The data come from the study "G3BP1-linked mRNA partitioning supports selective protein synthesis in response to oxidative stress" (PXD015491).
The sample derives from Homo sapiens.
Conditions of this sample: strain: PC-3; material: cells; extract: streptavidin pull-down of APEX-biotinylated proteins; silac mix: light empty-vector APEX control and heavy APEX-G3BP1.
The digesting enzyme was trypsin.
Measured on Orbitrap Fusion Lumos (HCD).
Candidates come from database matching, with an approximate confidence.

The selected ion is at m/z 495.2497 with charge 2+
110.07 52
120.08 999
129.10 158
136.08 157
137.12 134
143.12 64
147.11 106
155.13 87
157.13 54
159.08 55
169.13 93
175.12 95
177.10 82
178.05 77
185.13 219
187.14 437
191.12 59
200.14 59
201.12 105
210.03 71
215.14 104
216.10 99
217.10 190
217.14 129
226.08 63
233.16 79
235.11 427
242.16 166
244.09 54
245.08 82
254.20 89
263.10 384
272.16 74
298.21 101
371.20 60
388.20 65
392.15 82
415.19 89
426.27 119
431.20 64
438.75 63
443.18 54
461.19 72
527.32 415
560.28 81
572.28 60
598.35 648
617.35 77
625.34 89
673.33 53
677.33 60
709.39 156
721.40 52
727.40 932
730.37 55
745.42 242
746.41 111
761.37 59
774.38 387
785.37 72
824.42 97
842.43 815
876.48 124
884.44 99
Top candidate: FDEATQLR(+10.01) (almost certain)
Modified residues: a heavy SILAC label on R8 | Formula: C36[13C]6H66N8[15N]4O15 | Explained intensity: 52% | Bond coverage: 7 of 7 | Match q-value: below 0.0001 | Taxon: Homo sapiens | Observed mass: 988.485 Da | Stretches of unproven order: none
Fragment assignments: 120.08 [imm. F]; 185.13 [y1+]; 235.11 [a2+]; 245.08 [internal DE]; 263.10 [b2+]; 298.21 [y2+]; 392.15 [b3+]; 426.27 [y3+]; 527.32 [y4+]; 598.35 [y5+]; 709.39 [y6-H2O+]; 727.40 [y6+]; 824.42 [y7-H2O+]; 842.43 [y7+]